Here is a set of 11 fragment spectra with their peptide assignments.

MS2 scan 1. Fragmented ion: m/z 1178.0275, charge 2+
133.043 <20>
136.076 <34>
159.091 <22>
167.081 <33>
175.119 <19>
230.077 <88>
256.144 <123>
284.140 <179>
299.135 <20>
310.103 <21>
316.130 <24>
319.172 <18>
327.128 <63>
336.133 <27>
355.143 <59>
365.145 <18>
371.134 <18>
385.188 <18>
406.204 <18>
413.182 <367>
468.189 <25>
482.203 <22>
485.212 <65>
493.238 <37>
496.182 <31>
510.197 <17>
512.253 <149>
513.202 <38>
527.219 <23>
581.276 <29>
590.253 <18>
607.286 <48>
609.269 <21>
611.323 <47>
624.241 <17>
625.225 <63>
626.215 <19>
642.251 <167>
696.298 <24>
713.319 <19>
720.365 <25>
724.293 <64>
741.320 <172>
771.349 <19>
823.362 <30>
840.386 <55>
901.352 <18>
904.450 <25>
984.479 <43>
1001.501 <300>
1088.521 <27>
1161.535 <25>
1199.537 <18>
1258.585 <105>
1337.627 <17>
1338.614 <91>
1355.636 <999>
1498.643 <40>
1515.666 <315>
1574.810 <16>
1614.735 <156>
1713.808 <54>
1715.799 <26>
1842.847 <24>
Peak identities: 175.119: y1+, 319.172: y3+, 406.204: y4+, 493.238: y5+, 720.365: y7+, 904.450: y9+, 1001.501: y10+, 1161.535: y11+, 1258.585: y12+, 1355.636: y13+, 1515.666: y14+, 1614.735: y15+, 1713.808: y16+, 1842.847: y17+, 230.077: b2+, 327.128: b3+, 642.251: b5+, 741.320: b6+, 840.386: b7+, 590.253: y6-NH3+, 984.479: y10-NH3+, 1337.627: y13-H2O+, 1338.614: y13-NH3+, 1498.643: y14-NH3+, 310.103: b3-NH3+, 496.182: b4-NH3+, 624.241: b5-H2O+, 625.225: b5-NH3+, 724.293: b6-NH3+, 823.362: b7-NH3+, 299.135: a3+, 256.144: internal PW-CO, 284.140: internal PW, 316.130: internal WE, 355.143: internal C[Carbamidomethyl]PP, 413.182: internal PWE, 512.253: internal PWEV, 611.323: internal PWEVV, 771.349: internal PWEVVC[Carbamidomethyl], 133.043: imm(C(cam)), 159.091: imm(W)
Sequence: DNPWEVVC[Carbamidomethyl]PPC[Carbamidomethyl]PPSINSSSGR (99%)
Precursor error: -0.6 ppm
Explained intensity: 87%
Backbone bonds with an ion: 16 of 20

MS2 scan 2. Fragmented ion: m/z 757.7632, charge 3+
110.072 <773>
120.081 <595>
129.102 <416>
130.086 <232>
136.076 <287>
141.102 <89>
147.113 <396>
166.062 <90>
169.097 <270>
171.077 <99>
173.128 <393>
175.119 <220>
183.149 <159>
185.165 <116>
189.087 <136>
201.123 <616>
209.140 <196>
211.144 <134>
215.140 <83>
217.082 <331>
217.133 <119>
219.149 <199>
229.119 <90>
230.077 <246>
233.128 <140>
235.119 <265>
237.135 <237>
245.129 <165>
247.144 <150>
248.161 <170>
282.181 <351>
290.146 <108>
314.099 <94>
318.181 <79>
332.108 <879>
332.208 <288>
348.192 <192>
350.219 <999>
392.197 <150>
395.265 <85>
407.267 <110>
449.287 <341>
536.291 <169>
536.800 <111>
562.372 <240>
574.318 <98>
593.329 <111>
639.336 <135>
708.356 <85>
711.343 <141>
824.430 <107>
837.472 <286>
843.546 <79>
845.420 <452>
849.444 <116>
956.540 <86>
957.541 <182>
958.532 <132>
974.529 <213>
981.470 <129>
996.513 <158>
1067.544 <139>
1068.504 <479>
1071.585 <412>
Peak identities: 147.113: y1+, 248.161: y2+, 837.472: y7+, 974.529: y8+, 1071.585: y9+, 536.291: y9++, 350.219: b3+, 449.287: b4+, 562.372: b5+, 843.546: b8+, 129.102: y1-H2O+, 130.086: y1-NH3+, 237.135: y4-NH3++, 332.208: b3-H2O+, 185.165: a2+, 282.181: internal LPA, 348.192: internal YAL, 395.265: internal LPAL, 639.336: internal PALLED, 711.343: internal PHYALE, 110.072: imm(H), 136.076: imm(Y)
Sequence: VLHVLPALLEDPHYALELTK (90%)
Precursor error: +0.1 ppm
Explained intensity: 43%
Backbone bonds with an ion: 9 of 19

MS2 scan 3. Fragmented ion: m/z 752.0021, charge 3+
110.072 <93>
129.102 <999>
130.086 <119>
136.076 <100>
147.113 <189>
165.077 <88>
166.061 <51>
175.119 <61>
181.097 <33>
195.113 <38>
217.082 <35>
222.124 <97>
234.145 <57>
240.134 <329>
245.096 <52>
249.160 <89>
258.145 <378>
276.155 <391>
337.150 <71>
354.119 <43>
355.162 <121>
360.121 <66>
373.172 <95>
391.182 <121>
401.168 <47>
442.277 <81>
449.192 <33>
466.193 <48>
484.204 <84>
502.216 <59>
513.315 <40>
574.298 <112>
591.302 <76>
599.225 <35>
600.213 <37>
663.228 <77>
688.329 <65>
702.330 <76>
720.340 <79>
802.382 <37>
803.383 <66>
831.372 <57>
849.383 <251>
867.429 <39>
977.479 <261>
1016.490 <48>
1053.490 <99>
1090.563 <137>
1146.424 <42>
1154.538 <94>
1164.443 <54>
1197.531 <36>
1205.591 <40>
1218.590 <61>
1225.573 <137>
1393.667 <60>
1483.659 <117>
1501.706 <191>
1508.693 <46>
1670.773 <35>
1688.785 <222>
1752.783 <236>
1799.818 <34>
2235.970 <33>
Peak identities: 147.113: y1+, 276.155: y2+, 391.182: y3+, 591.302: y5+, 720.340: y6+, 849.383: y7+, 977.479: y8+, 1090.563: y9+, 1205.591: y10+, 1393.667: y12+, 1508.693: y13+, 1752.783: y15+, 258.145: b2+, 373.172: b3+, 502.216: b4+, 1164.443: b10+, 129.102: y1-H2O+, 130.086: y1-NH3+, 702.330: y6-H2O+, 831.372: y7-H2O+, 688.329: y12-H2O++, 1688.785: y15-CH4SO+, 240.134: b2-H2O+, 355.162: b3-H2O+, 484.204: b4-H2O+, 1146.424: b10-H2O+, 1799.818: b16-CH4SO+, 217.082: internal DT, 245.096: internal PM[Oxidation], 360.121: internal PM[Oxidation]D, 663.228: internal PM[Oxidation]DTSD
Sequence: EKDEPM[Oxidation]DTSDIKEETVDEK (99%)
Precursor error: +0.1 ppm
Explained intensity: 68%
Backbone bonds with an ion: 14 of 18
Protein: Chromodomain-helicase-DNA-binding protein Mi-2 homolog isoform X1 (LOC118266664, A0A2H1WZF7)

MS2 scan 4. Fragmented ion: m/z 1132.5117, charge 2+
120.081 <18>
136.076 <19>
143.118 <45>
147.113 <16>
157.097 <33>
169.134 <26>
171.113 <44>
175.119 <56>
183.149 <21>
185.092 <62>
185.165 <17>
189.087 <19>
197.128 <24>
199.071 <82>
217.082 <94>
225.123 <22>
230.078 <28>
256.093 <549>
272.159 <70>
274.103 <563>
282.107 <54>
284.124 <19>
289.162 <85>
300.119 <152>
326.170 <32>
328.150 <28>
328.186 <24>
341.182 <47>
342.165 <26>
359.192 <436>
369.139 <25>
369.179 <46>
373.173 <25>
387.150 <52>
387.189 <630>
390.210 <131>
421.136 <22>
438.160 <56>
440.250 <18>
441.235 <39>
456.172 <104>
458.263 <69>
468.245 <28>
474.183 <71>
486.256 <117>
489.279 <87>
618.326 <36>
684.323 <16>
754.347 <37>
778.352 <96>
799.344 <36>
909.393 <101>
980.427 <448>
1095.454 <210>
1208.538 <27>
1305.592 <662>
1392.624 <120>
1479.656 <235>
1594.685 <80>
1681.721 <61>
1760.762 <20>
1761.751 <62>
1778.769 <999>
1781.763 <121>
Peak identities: 175.119: y1+, 289.162: y3+, 390.210: y4+, 489.279: y5+, 618.326: y6+, 778.352: y7+, 909.393: y8+, 980.427: y9+, 1095.454: y10+, 1208.538: y11+, 1305.592: y12+, 1392.624: y13+, 1479.656: y14+, 1594.685: y15+, 1681.721: y16+, 1778.769: y17+, 217.082: b2+, 274.103: b3+, 387.189: b4+, 486.256: b5+, 1760.762: y17-H2O+, 1761.751: y17-NH3+, 199.071: b2-H2O+, 256.093: b3-H2O+, 369.179: b4-H2O+, 468.245: b5-H2O+, 189.087: a2+, 359.192: a4+, 458.263: a5+, 143.118: internal GL-CO, 157.097: internal PS-CO, 169.134: internal VP-CO, 171.113: internal GL, 185.092: internal PS, 197.128: internal VP, 272.159: internal TGL, 282.107: internal PSD-H2O, 300.119: internal PSD, 326.170: internal PID, 387.150: internal PSDS, 474.183: internal PSDSS
Sequence: DTGLVPSDSSPIDAMC[Carbamidomethyl]EVTGGR (99%)
Precursor error: -0.4 ppm
Explained intensity: 90%
Backbone bonds with an ion: 19 of 21

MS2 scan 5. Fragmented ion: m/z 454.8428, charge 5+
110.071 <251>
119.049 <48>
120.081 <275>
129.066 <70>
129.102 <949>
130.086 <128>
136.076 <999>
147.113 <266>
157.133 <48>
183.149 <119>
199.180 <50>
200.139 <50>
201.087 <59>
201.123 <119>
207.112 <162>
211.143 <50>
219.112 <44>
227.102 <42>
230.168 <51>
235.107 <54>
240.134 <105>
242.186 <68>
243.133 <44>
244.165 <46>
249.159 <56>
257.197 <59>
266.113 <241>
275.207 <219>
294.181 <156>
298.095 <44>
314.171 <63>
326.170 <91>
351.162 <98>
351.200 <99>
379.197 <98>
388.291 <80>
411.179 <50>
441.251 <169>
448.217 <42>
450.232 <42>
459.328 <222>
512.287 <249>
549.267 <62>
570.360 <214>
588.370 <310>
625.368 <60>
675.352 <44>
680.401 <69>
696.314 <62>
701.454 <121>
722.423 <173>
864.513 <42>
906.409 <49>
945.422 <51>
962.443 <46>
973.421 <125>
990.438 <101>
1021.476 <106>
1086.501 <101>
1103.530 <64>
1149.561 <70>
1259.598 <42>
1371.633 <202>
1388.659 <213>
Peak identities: 147.113: y1+, 275.207: y2+, 388.291: y3+, 459.328: y4+, 230.168: y4++, 588.370: y5+, 701.454: y6+, 864.513: y7+, 129.102: y1-H2O+, 130.086: y1-NH3+, 257.197: y2-H2O+, 570.360: y5-H2O+, 990.438: b8-H2O+, 1103.530: b9-H2O+, 1388.659: b12-H2O+, 314.171: internal LEA, 326.170: internal PEV, 411.179: internal C[Carbamidomethyl]HL, 110.071: imm(H), 136.076: imm(Y)
Sequence: EQKPEVC[Carbamidomethyl]HLLGDYLEAIKK (90%)
Precursor error: -0.0 ppm
Explained intensity: 53%
Backbone bonds with an ion: 7 of 18

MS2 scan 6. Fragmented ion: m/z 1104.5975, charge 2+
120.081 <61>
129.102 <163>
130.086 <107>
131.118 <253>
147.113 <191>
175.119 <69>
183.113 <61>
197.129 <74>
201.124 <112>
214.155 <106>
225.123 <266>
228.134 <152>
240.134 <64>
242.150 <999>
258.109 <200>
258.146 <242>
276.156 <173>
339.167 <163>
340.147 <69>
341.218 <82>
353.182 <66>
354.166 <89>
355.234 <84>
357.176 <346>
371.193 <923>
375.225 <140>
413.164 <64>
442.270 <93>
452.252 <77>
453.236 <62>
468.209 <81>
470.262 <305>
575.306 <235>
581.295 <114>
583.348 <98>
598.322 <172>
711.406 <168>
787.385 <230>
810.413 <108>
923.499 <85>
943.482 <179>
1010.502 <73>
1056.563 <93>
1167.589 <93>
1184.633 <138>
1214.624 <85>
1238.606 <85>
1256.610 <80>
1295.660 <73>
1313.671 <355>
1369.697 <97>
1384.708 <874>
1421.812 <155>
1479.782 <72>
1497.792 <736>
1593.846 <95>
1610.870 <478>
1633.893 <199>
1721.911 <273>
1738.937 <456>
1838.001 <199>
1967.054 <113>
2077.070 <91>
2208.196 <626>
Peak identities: 147.113: y1+, 276.156: y2+, 375.225: y3+, 575.306: y5+, 787.385: y7+, 943.482: y8+, 1056.563: y9+, 1184.633: y10+, 1313.671: y11+, 1384.708: y12+, 1497.792: y13+, 1610.870: y14+, 1738.937: y15+, 1838.001: y16+, 1967.054: y17+, 242.150: b2+, 371.193: b3+, 470.262: b4+, 598.322: b5+, 711.406: b6+, 1421.812: b12+, 1633.893: b14+, 129.102: y1-H2O+, 130.086: y1-NH3+, 258.146: y2-H2O+, 1295.660: y11-H2O+, 1479.782: y13-H2O+, 1593.846: y14-NH3+, 1721.911: y15-NH3+, 225.123: b2-NH3+, 353.182: b3-H2O+, 354.166: b3-NH3+, 452.252: b4-H2O+, 453.236: b4-NH3+, 581.295: b5-NH3+, 214.155: a2+, 2208.196: parent+, 228.134: internal VQ, 258.109: internal QE, 339.167: internal QEV-H2O, 341.218: internal VQL, 355.234: internal QLL, 357.176: internal QEV, 413.164: internal PDAE
Sequence: LQEVQLLAEQLRPDAEVEK (99%)
Precursor error: +0.3 ppm
Explained intensity: 86%
Backbone bonds with an ion: 15 of 18

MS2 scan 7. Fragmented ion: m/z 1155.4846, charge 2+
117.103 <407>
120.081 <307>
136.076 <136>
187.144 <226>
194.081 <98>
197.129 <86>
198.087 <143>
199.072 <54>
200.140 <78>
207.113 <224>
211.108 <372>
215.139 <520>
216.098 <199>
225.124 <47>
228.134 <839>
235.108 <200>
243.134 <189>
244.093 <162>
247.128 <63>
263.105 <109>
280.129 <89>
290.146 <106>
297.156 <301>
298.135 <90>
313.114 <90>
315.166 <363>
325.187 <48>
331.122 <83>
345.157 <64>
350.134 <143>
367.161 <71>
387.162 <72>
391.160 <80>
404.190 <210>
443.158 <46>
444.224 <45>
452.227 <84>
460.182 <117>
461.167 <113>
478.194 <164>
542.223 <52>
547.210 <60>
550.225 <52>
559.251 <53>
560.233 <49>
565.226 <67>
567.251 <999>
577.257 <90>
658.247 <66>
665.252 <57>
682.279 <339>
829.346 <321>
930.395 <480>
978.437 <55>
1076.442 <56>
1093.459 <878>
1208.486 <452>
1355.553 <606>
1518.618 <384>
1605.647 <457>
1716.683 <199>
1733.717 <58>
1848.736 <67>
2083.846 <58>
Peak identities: 290.146: y2+, 404.190: y3+, 567.251: y4+, 682.279: y5+, 829.346: y6+, 930.395: y7+, 1093.459: y8+, 1208.486: y9+, 1355.553: y10+, 1518.618: y11+, 1605.647: y12+, 1733.717: y13+, 1848.736: y14+, 228.134: b2+, 315.166: b3+, 577.257: b5+, 387.162: y3-NH3+, 550.225: y4-NH3+, 665.252: y5-NH3+, 1076.442: y8-NH3+, 1716.683: y13-NH3+, 211.108: b2-NH3+, 297.156: b3-H2O+, 444.224: b4-H2O+, 559.251: b5-H2O+, 560.233: b5-NH3+, 200.140: a2+, 198.087: internal QS-H2O, 207.113: internal SF-CO, 216.098: internal QS, 235.108: internal SF, 244.093: internal DQ, 263.105: internal FD, 313.114: internal DQS-H2O, 331.122: internal DQS, 350.134: internal SFD, 391.160: internal FDQ, 478.194: internal QSFD, 120.081: imm(F), 136.076: imm(Y)
Sequence: VQSFDQSYFDYTFDYNRD (99%)
Precursor error: -0.1 ppm
Explained intensity: 78%
Backbone bonds with an ion: 15 of 17

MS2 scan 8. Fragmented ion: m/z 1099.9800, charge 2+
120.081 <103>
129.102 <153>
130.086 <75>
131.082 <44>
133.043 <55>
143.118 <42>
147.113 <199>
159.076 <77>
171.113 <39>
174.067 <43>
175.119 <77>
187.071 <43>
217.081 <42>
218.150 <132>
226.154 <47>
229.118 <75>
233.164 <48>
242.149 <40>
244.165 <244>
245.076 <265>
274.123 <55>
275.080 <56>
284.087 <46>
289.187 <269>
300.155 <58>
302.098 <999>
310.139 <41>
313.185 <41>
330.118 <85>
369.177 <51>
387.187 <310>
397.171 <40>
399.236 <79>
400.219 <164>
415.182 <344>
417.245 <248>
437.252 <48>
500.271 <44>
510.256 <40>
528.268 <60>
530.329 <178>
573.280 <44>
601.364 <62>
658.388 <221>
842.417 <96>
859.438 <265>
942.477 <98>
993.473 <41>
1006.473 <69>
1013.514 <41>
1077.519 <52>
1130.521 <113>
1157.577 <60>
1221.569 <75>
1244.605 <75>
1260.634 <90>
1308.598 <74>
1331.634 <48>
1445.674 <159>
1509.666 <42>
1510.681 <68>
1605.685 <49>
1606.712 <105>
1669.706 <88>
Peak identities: 147.113: y1+, 244.165: y2+, 159.076: b2+, 387.187: b4+, 129.102: y1-H2O+, 130.086: y1-NH3+, 226.154: y2-H2O+, 842.417: y8-H2O+, 369.177: b4-H2O+, 131.082: a2+, 120.081: imm(F)
Sequence: SAIDFGEDSTDNSSSIDDVPK (90%)
Precursor error: -2.0 ppm
Explained intensity: 20%
Backbone bonds with an ion: 4 of 20

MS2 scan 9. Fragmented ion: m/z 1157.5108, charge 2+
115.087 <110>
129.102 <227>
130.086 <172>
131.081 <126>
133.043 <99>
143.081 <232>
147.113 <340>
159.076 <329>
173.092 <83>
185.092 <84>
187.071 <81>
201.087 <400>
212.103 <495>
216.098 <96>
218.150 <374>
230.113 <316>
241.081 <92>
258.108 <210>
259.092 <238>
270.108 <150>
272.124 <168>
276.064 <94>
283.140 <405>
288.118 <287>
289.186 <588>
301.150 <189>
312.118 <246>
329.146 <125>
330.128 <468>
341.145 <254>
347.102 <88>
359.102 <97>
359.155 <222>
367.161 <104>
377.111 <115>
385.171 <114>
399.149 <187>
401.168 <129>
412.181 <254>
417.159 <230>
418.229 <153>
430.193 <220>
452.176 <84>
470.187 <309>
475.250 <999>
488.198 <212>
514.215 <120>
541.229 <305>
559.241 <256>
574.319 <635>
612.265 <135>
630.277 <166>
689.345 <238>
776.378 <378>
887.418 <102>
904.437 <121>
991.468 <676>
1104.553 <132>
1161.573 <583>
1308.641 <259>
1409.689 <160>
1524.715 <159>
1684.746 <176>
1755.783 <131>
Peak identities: 147.113: y1+, 218.150: y2+, 289.186: y3+, 418.229: y4+, 475.250: y5+, 574.319: y6+, 689.345: y7+, 776.378: y8+, 904.437: y9+, 991.468: y10+, 1104.553: y11+, 1161.573: y12+, 1308.641: y13+, 1409.689: y14+, 1524.715: y15+, 1684.746: y16+, 1755.783: y17+, 143.081: b2+, 230.113: b3+, 301.150: b4+, 430.193: b5+, 559.241: b6+, 630.277: b7+, 129.102: y1-H2O+, 130.086: y1-NH3+, 887.418: y9-NH3+, 212.103: b3-H2O+, 283.140: b4-H2O+, 412.181: b5-H2O+, 541.229: b6-H2O+, 612.265: b7-H2O+, 115.087: a2+, 131.081: internal AS-CO, 159.076: internal AS, 173.092: internal AE-CO, 187.071: internal GE, 201.087: internal AE, 216.098: internal SQ, 241.081: internal EE-H2O, 258.108: internal GEA, 259.092: internal EE, 270.108: internal SAE-H2O, 272.124: internal DVG, 276.064: internal C[Carbamidomethyl]D, 288.118: internal SAE, 312.118: internal AEE-H2O, 329.146: internal GEAA, 330.128: internal AEE, 347.102: internal AC[Carbamidomethyl]D, 359.102: internal C[Carbamidomethyl]DT-H2O, 359.155: internal ASAE, 377.111: internal C[Carbamidomethyl]DT, 401.168: internal AEEA, 417.159: internal SAEE, 133.043: imm(C(cam))
Sequence: AASAEEAC[Carbamidomethyl]DTFGLSQSDVGEAAK (99%)
Precursor error: +0.2 ppm
Explained intensity: 90%
Backbone bonds with an ion: 21 of 22
Protein: Coatomer subunit gamma (LOC118261860, A0A9R0CTH5)

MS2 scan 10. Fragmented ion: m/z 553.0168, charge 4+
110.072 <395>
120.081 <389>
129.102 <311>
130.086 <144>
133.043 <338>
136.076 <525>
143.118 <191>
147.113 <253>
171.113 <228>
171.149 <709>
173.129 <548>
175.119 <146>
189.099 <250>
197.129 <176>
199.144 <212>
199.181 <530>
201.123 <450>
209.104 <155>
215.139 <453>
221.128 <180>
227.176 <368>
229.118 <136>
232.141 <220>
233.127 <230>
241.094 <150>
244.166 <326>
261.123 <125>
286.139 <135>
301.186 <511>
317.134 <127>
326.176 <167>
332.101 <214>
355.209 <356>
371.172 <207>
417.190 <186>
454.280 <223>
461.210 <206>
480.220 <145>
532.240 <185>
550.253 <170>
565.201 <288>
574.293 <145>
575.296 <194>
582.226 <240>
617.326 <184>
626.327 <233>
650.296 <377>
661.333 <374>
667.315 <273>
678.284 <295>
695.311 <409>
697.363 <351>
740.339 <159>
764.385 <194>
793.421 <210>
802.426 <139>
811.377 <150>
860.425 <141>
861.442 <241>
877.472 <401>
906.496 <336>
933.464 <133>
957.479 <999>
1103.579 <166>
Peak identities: 147.113: y1+, 355.209: y3+, 454.280: y4+, 626.327: y6+, 697.363: y7+, 233.127: y7+++, 860.425: y8+, 957.479: y9+, 582.226: b5+, 695.311: b6+, 129.102: y1-H2O+, 130.086: y1-NH3+, 201.123: y2-NH3+, 565.201: b5-NH3+, 678.284: b6-NH3+, 667.315: a6+, 332.101: internal GGGC[Carbamidomethyl], 480.220: internal HDNL, 110.072: imm(H), 133.043: imm(C(cam)), 136.076: imm(Y)
Sequence: QSHDNLLGGGC[Carbamidomethyl]LPYAGDVHAK (90%)
Precursor error: -0.0 ppm
Explained intensity: 39%
Backbone bonds with an ion: 9 of 20

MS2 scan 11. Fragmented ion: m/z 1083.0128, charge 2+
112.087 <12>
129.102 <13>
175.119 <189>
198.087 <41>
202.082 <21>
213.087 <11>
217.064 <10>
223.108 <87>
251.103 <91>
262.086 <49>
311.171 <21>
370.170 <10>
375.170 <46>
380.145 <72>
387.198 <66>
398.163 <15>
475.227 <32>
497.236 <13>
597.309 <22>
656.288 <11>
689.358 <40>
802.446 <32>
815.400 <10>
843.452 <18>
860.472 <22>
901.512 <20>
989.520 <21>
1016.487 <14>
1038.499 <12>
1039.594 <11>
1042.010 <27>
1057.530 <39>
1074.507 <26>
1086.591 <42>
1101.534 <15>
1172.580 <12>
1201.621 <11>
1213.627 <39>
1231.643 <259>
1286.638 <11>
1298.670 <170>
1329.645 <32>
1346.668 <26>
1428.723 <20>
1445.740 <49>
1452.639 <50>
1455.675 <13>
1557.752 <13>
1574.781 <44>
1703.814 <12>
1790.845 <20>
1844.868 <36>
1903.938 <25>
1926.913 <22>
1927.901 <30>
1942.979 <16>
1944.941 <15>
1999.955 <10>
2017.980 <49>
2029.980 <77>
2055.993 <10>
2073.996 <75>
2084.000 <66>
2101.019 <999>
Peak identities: 175.119: y1+, 387.198: y3+, 860.472: y7+, 989.520: y8+, 1231.643: y10+, 1346.668: y11+, 1445.740: y12+, 1574.781: y13+, 1703.814: y14+, 1790.845: y15+, 1903.938: y16+, 2017.980: y17+, 262.086: b2+, 375.170: b3+, 370.170: y3-NH3+, 597.309: y5-NH3+, 843.452: y7-NH3+, 1101.534: y9-NH3+, 1213.627: y10-H2O+, 1329.645: y11-NH3+, 1428.723: y12-NH3+, 1557.752: y13-NH3+, 1999.955: y17-H2O+, 198.087: b2-CH4SO+, 311.171: b3-CH4SO+, 656.288: b6-CH4SO+, 1926.913: b17-CH4SO+, 1074.507: parent-NH3++, 112.087: imm(R-NH3), 1927.901: b17-CH4SO+ isotope
Sequence: M[Oxidation]NLSEEVDLEEFVARPDR (99%)
Precursor error: +0.2 ppm
Explained intensity: 36%
Backbone bonds with an ion: 12 of 17

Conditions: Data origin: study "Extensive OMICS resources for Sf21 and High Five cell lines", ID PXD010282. The study covers Spodoptera frugiperda and Trichoplusia ni. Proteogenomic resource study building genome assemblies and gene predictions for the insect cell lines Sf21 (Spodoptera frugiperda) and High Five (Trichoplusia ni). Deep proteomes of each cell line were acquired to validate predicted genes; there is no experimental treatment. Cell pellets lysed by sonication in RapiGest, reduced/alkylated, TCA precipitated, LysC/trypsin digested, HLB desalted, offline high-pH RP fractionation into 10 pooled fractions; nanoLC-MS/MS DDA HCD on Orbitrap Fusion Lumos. Protease used: trypsin. The peak lists were processed by MaxQuant, which moves fragments of known charge to their 1+ m/z.